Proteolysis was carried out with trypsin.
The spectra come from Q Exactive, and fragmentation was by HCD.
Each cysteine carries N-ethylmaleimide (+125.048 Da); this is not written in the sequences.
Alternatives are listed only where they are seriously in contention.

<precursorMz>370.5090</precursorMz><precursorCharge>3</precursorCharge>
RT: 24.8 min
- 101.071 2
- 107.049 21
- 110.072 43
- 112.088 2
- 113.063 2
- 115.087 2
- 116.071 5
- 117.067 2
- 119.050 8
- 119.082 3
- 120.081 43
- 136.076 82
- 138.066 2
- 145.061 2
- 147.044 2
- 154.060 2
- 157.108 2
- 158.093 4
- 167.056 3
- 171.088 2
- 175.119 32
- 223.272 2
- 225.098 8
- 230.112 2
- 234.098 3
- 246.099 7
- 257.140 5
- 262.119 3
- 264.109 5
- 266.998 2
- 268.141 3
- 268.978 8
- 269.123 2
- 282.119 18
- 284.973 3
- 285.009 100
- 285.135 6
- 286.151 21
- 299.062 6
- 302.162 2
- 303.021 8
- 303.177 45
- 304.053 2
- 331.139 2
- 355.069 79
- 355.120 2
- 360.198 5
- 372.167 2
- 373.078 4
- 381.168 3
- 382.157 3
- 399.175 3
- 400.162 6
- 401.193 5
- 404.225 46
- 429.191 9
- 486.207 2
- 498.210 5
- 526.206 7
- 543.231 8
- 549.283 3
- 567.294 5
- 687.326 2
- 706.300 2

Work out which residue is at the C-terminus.
Arginine (R)

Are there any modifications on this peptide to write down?
Negative.

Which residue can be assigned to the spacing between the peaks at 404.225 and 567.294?
The spacing comes out at 163.069. That corresponds to tyrosine (Y), residue mass 163.063.

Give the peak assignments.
{"175.119": "y1", "303.177": "y2", "404.225": "y3", "567.294": "y4", "145.061": "b2", "282.119": "b3", "429.191": "b4", "543.231": "b5", "706.300": "b6", "157.108": "y1-H2O", "158.093": "y1-NH3", "286.151": "y2-NH3", "549.283": "y4-H2O", "264.109": "b3-H2O", "526.206": "b5-NH3", "117.067": "a2", "401.193": "a4", "225.098": "internal-SH", "230.112": "internal-TQ", "257.140": "internal-HF-CO", "262.119": "internal-FN", "285.135": "internal-HF", "372.167": "internal-SHF", "399.175": "internal-HFN", "486.207": "internal-SHFN", "101.071": "imm. Q", "110.072": "imm. H", "112.088": "imm. R-NH3", "120.081": "imm. F", "136.076": "imm. Y"}

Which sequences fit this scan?
GSHFNYTQR 99%

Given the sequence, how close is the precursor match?
Using the theoretical m/z of 370.5089, one obtains an error of +0.1 ppm.

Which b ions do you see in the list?
b2, b3, b4, b5 and b6.

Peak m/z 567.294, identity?
m/z 567.294 represents y4, namely the last 4 residues (YTQR), charge 1+.